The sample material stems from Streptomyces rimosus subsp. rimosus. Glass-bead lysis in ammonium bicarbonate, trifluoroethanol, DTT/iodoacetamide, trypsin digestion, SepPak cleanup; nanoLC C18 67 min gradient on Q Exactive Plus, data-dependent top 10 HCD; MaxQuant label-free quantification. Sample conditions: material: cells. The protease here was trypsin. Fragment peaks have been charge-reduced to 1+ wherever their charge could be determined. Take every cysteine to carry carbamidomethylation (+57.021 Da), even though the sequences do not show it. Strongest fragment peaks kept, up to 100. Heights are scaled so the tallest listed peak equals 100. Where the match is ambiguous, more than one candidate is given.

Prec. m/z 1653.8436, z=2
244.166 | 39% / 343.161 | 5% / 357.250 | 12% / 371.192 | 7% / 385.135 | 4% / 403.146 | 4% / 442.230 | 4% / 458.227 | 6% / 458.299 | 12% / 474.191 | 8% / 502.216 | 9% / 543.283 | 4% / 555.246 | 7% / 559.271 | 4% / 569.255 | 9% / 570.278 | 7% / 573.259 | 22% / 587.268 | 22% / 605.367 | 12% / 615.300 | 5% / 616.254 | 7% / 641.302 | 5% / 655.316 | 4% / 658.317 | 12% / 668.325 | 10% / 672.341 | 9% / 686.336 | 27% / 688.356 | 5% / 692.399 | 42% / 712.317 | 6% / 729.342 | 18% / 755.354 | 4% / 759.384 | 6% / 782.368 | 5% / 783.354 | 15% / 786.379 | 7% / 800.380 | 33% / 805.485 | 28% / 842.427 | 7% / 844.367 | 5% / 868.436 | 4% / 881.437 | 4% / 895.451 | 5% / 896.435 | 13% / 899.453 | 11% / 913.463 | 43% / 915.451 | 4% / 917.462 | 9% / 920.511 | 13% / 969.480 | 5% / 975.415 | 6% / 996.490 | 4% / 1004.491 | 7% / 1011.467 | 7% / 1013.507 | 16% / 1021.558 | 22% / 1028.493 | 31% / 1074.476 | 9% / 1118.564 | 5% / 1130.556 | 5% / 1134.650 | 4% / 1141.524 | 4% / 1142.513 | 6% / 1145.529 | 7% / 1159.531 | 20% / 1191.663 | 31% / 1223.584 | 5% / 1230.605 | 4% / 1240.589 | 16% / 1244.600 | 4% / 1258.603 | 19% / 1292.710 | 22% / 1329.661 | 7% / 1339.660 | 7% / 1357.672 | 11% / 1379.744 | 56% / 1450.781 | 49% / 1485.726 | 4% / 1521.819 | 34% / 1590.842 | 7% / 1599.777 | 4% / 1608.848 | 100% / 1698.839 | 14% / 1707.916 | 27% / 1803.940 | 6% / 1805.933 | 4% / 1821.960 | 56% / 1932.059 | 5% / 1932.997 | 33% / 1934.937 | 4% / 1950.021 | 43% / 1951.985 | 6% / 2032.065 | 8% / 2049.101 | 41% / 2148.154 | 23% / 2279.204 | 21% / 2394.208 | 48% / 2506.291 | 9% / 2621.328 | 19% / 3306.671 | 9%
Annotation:
- 1608.85: y16
- 1821.96: y18
- 1379.74: y13
- 1450.78: y14
- 2394.21: y23
- 913.46: b9
- 1950.02: y19
- 692.40: y6
- 2049.10: y20
- 244.17: y2
- 1521.82: y15
- 800.38: b8
- 1933.00: y19-NH3
- 1028.49: b10
- 1191.66: y11
- 805.49: y7
- 686.34: b7
- 1707.92: y17
- 2148.15: y21
- 1021.56: y9
- 1292.71: y12
- 587.27: b6
- 2279.20: y22
- 1159.53: b11
- 1258.60: b12
- 1240.59: b12-H2O
- 783.35: b8-NH3
- 1698.84: b16
- 896.44: b9-NH3
- 920.51: y8
- 458.30: y4
- 605.37: y5
- 357.25: y3
- 1357.67: b13
- 668.33: b7-H2O
- 569.26: b6-H2O
- 3306.67: precursor
- 2032.07: y20-NH3
- 371.19: b4
- 1590.84: y16-H2O
- 1011.47: b10-NH3
- 1339.66: b13-H2O
- 1142.51: b11-NH3
- 458.23: b5
- 1803.94: y18-H2O
- 782.37: b8-H2O
- 343.16: int EVN
- 895.45: b9-H2O
- 1230.61: a12
- 1599.78: b15
- 1485.73: b14
- 1141.52: b11-H2O
- 1134.65: y10
- 403.15: int ADSE
- 559.27: a6
- 442.23: int VNID
Candidates: {"AIADSEVNIDMVVQNVSAASTGLTDISFTLPK": 0.99}
PTMs: none
Elemental formula: C143H236N36O51S
Monoisotopic mass: 3305.6701 Da
Mass error: +0.8 ppm
Explained intensity: 78%
Backbone bonds with an ion: 27 of 31
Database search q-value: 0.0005
Source protein: Aspartokinase (ask1, A0ABY3Z3I3)
Position in protein: 286-317
Protein's organism: Streptomyces rimosus
Precursor neutral mass: 3305.673 Da